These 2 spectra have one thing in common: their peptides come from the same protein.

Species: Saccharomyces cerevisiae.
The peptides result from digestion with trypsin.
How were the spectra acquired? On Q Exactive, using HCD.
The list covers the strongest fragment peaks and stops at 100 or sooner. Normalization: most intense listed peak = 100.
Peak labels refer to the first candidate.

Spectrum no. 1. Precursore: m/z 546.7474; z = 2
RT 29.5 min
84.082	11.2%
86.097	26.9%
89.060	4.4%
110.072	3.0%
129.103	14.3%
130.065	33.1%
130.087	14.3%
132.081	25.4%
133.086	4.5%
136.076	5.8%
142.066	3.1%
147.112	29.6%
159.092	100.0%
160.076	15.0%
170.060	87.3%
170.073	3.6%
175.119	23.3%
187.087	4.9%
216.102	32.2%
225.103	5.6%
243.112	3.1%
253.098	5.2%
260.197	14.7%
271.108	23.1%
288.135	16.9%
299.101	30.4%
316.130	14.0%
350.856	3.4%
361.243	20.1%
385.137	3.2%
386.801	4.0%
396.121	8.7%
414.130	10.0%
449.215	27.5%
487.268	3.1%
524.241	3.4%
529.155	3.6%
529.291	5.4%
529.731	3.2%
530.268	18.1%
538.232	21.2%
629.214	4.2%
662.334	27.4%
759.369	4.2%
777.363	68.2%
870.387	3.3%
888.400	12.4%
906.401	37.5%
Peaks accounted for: 147.112 y1, 260.197 y2, 361.243 y3, 662.334 y6, 777.363 y7, 906.401 y8, 316.130 b2, 129.103 y1-H2O, 130.087 y1-NH3, 529.291 y5-H2O, 888.400 y8-H2O, 288.135 a2, 538.232 precursor-NH3²⁺, 84.082 imm(K-NH3), 86.097 imm(L/I), 159.092 imm(W)
Suggested sequence: WEDDGETLK, 0.99

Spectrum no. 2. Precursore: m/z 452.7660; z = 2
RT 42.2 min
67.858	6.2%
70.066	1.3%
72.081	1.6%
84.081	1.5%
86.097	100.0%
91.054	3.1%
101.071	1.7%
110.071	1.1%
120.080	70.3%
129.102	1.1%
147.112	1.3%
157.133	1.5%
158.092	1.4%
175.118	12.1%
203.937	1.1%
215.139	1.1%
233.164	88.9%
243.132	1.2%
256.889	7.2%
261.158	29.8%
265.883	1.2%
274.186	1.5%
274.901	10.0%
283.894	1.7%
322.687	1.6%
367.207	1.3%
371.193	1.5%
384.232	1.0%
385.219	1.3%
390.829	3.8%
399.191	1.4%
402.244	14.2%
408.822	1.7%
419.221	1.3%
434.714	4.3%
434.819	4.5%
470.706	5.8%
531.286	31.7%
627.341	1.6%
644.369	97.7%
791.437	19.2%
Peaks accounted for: 175.118 y1, 274.186 y2, 402.244 y3, 531.286 y4, 644.369 y5, 322.687 y5²⁺, 791.437 y6, 261.158 b2, 158.092 y1-NH3, 384.232 y3-H2O, 385.219 y3-NH3, 627.341 y5-NH3, 233.164 a2, 215.139 LE-CO internal, 243.132 LE internal, 371.193 LEQ internal, 72.081 imm(V), 86.097 imm(L/I), 101.071 imm(Q), 120.080 imm(F)
Suggested sequence: LFLEQVR, 0.99

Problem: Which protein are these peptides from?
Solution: Eukaryotic initiation factor 4F subunit p130 (TIF4632, P39936).

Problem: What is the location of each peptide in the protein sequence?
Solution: LFLEQVR (227-233), WEDDGETLK (598-606).

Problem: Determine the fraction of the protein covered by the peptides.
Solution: The coverage comes to 16 of 914 residues, or 2%.